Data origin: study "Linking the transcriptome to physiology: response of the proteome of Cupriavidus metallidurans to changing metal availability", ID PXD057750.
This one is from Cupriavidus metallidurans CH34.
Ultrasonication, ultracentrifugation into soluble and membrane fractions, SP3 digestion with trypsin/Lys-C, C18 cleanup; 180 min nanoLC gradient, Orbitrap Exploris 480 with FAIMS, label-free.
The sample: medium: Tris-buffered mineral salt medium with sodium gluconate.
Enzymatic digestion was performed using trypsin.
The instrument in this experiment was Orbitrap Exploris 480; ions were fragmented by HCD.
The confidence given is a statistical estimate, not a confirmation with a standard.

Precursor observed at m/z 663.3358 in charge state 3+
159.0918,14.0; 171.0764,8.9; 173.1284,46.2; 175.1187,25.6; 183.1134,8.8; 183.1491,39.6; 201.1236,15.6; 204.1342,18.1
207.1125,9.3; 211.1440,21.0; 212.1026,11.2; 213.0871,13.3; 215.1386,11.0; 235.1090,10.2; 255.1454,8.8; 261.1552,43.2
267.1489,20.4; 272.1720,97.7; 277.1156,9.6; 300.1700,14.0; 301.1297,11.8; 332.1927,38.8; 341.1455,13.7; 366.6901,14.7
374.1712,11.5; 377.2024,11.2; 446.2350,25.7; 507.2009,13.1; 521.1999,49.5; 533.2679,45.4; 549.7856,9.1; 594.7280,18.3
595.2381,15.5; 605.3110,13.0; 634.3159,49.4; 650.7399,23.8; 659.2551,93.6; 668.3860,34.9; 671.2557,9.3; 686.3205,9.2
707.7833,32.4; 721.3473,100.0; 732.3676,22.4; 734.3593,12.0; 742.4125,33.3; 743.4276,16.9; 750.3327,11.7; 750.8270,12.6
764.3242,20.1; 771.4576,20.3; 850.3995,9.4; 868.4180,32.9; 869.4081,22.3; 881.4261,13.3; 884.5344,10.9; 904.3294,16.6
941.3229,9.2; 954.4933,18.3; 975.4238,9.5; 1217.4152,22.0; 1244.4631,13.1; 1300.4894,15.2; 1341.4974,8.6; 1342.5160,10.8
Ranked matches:
1) ILRPGYAIEYDYFDPR - 0.80
2) something unlisted - 0.20
What each peak is: y2 = 272.1720 | y1 = 175.1187 | b7 = 771.4576 | y14 2+ = 881.4261 | b8 = 884.5344 | y7 = 975.4238 | b14-NH3 2+ = 850.3995 | y2-NH3 = 255.1454